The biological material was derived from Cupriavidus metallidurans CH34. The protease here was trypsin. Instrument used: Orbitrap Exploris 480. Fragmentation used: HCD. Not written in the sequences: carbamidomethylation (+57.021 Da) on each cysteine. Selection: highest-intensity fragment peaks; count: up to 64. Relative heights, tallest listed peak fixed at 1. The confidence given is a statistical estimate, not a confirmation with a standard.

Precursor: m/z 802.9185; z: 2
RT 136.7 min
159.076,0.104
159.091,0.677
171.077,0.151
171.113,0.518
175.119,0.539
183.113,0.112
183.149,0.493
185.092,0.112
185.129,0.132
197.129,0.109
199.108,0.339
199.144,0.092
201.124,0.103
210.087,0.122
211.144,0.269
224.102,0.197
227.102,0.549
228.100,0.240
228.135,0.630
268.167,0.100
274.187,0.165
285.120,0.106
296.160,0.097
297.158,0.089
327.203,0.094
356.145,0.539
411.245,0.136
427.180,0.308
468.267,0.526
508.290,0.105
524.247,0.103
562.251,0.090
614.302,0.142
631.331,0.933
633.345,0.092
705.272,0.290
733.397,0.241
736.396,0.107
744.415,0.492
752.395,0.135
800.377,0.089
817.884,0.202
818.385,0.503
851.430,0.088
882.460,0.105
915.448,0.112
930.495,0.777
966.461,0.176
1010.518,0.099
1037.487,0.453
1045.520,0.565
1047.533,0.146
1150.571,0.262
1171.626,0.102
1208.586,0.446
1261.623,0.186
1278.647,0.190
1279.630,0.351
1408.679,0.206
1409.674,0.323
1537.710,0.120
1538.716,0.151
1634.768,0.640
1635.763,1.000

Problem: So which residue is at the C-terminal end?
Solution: Arginine, R.

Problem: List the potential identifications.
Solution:
- GAVVQLADDVEGYLR, 99%

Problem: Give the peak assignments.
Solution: y1 (175.119), b3 (228.135), b4 (327.203), y4 (508.290), y6 (736.396), y7 (851.430), y8 (966.461), y9 (1037.487), y10 (1150.571), y11-NH3 (1261.623), y11 (1278.647)

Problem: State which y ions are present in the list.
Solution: y1, y4, y6, y7, y8, y9, y10 and y11.